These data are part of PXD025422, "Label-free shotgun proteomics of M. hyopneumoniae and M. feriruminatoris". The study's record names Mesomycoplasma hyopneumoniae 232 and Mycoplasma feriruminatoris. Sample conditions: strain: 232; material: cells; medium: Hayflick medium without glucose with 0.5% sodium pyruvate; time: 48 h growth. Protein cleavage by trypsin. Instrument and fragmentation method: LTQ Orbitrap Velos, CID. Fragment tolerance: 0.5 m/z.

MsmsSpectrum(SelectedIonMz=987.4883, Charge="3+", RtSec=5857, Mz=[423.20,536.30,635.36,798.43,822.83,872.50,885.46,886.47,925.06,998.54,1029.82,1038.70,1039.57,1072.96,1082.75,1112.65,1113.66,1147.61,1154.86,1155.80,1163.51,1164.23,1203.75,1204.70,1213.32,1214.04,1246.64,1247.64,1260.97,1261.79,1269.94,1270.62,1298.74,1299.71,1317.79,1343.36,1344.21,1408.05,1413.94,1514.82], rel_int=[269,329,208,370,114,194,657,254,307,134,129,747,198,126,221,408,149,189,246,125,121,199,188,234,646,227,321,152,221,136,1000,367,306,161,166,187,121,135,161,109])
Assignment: ISFLANKDEEVAETN[Deamidated]GENLSYVIFEK
Est. probability: 0.90
Mods: deamidation on N15
Formula: C132H202N30O47
Calculated mass: 2959.4339 Da
Precursor mass error: +3.1 ppm
Precursor neutral mass: 2959.443 Da
Assigned peaks: 423.20 (y_3) | 536.30 (y_4) | 635.36 (y_5) | 798.43 (y_6) | 885.46 (y_7) | 998.54 (y_8) | 1112.65 (y_9) | 1298.74 (y_11) | 1514.82 (y_13) | 1147.61 (b_10) | 1246.64 (b_11) | 1317.79 (b_12) | 925.06 (b_17++) | 1038.70 (b_19++) | 1163.51 (b_21++) | 1213.32 (b_22++) | 1269.94 (b_23++) | 1343.36 (b_24++) | 1408.05 (b_25++) | 1072.96 (b_20-H2O++) | 822.83 (y_14++ or b_15-H2O++) | 886.47 (y_7 13C) | 1113.66 (y_9 13C) | 1247.64 (b_11 13C) | 1299.71 (y_11 13C)